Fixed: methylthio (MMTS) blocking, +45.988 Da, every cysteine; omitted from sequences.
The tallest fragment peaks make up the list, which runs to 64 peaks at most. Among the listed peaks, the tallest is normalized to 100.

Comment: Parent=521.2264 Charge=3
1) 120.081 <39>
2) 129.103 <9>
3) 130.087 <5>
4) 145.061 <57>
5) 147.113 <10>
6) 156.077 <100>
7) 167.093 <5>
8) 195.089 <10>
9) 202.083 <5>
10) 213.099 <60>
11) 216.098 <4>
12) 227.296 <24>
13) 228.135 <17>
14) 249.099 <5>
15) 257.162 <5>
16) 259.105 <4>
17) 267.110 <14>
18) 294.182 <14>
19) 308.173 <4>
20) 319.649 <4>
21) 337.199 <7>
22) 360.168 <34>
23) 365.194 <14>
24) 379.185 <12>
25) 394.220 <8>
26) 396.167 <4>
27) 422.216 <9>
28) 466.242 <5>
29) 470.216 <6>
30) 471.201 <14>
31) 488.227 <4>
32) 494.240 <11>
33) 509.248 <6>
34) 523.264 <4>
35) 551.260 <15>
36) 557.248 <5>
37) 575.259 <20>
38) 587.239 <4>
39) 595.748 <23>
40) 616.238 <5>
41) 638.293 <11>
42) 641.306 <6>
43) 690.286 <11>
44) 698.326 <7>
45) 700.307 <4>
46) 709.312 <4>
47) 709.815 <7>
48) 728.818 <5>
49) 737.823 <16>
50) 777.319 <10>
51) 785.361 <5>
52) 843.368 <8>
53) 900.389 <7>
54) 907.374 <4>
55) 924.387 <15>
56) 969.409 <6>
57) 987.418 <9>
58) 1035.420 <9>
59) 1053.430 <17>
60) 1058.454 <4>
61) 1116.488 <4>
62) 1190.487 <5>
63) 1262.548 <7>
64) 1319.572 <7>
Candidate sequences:
1) SGGGIHEFSDSQFGH - 99%
PTMs: none | Chemical formula: C67H92N20O24 | Matched intensity: 74% | Cleavage: one end was not made by the enzyme | Stretches of unproven order: none
Ions assigned:
156.077  y1 +H
213.099  y2 +G
360.168  y3 +F
488.227  y4 +Q
575.259  y5 +S
690.286  y6 +D
777.319  y7 +S
924.387  y8 +F
1053.430  y9 +E
1190.487  y10 +H
595.748  y10 2+
709.312  y13 2+ +GGI
737.823  y14 2+ +G
145.061  b2 +SG
202.083  b3 +G
259.105  b4 +G
509.248  b6 +IH
638.293  b7 +E
319.649  b7 2+
785.361  b8 +F
987.418  b10 +SD
195.089  y2-H2O
470.216  y4-H2O
471.201  y4-NH3
557.248  y5-H2O
1035.420  y9-H2O
587.239  y10-NH3 2+
700.307  y13-H2O 2+
728.818  y14-H2O 2+
969.409  b10-H2O
216.098  internal SQ
228.135  internal GGI
249.099  internal HE-H2O
267.110  internal HE
308.173  internal GIH
365.194  internal GGIH
120.081  immonium F
709.815  y13 2+ 13C

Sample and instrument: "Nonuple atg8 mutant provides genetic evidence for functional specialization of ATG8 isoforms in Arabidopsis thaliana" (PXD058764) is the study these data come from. Taxonomy: Arabidopsis thaliana. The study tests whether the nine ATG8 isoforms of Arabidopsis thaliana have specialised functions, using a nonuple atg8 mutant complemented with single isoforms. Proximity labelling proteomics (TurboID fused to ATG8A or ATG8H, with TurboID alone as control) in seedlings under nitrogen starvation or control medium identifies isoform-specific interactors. Conditions of this sample: strain: Col-0; material: seedlings, 7-day-old; extract: streptavidin pull-down of biotinylated proteins, on-bead trypsin digest. Peptides were produced with trypsin as the protease. Instrument and fragmentation method: Orbitrap Exploris 480, HCD.